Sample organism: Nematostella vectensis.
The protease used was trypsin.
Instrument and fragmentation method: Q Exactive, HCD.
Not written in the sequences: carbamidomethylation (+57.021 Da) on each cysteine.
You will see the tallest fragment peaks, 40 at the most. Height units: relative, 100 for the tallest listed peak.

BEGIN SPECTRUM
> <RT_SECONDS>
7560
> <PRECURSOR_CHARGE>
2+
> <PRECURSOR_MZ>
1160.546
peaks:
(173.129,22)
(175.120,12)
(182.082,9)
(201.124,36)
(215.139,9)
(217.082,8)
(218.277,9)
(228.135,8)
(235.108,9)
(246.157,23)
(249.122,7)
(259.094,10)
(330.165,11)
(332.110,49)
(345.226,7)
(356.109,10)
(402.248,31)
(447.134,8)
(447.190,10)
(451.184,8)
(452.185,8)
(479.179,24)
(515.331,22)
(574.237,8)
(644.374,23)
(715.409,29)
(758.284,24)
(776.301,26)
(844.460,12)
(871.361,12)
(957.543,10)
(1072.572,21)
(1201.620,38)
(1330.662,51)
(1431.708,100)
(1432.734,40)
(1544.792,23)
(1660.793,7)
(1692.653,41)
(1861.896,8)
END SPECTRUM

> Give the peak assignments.
1431.71 -> y(13); 1330.66 -> y(12); 332.11 -> internal-EDS; 1201.62 -> y(11); 201.12 -> b(2); 402.25 -> y(4); 715.41 -> y(7); 776.30 -> b(7); 758.28 -> b(7)-H2O; 1544.79 -> y(14); 246.16 -> y(2); 644.37 -> y(6); 173.13 -> a(2); 515.33 -> y(5); 1072.57 -> y(10); 844.46 -> y(8); 871.36 -> b(8)-H2O; 175.12 -> y(1); 330.17 -> b(3); 259.09 -> internal-EE; 957.54 -> y(9); 215.14 -> internal-IT; 574.24 -> b(5); 1861.90 -> y(17); 228.14 -> internal-GVA; 345.23 -> y(3)

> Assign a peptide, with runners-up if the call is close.
SLEEDSDITEEDIEAELGVAR
How sure: confident
Alternative assignments: none

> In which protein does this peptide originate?
Signal recognition particle subunit SRP72 (NEMVEDRAFT_v1g85930, A7RLD9), residues 206 to 226.

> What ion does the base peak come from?
For m/z 1431.708, the assignment is y(13): the last 13 residues (TEEDIEAELGVAR), charge 1+.